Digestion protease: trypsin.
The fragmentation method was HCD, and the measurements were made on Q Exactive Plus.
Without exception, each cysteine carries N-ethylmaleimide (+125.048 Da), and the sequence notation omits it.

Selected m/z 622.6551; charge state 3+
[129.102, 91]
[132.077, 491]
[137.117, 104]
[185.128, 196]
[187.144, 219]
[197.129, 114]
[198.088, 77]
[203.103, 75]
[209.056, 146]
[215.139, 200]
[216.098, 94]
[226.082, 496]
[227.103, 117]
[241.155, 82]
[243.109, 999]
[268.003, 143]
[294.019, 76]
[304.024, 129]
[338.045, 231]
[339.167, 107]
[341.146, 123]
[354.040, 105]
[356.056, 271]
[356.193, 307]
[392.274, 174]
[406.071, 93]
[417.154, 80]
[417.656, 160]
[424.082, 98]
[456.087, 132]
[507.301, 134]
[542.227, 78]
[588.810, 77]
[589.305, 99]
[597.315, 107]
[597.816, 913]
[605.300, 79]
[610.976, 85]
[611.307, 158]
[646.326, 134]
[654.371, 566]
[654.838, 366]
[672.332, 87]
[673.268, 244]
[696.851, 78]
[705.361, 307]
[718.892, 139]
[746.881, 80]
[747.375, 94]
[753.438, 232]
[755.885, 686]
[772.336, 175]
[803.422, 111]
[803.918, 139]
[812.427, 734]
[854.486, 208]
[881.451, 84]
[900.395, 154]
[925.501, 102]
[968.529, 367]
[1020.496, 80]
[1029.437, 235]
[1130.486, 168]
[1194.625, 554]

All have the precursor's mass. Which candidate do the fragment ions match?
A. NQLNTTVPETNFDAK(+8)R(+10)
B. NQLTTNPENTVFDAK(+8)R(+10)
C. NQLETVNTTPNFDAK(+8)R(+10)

B, peptide NQLTTNPENTVFDAK(+8)R(+10).

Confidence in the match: 0.99
What each peak is: 185.13 y1+; 187.14 int. LT-CO; 197.13 int. LT-H2O; 198.09 int. TN-H2O; 203.10 int. TT; 215.14 int. LT; 216.10 int. TN; 226.08 b2-NH3+; 227.10 int. PE; 243.11 b2+; 339.17 b3-NH3+; 341.15 int. NPE; 356.19 b3+; 392.27 y3+; 507.30 y4+; 588.81 y10-H2O++; 589.31 y10-NH3++; 597.82 y10++; 646.33 y11-NH3++; 654.37 y5+; 654.84 y11++; 672.33 b6+; 696.85 y12-NH3++; 705.36 y12++; 746.88 y13-H2O++; 747.38 y13-NH3++; 753.44 y6+; 755.89 y13++; 803.42 y14-H2O++; 803.92 y14-NH3++; 812.43 y14++; 854.49 y7+; 968.53 y8+; 1194.63 y10+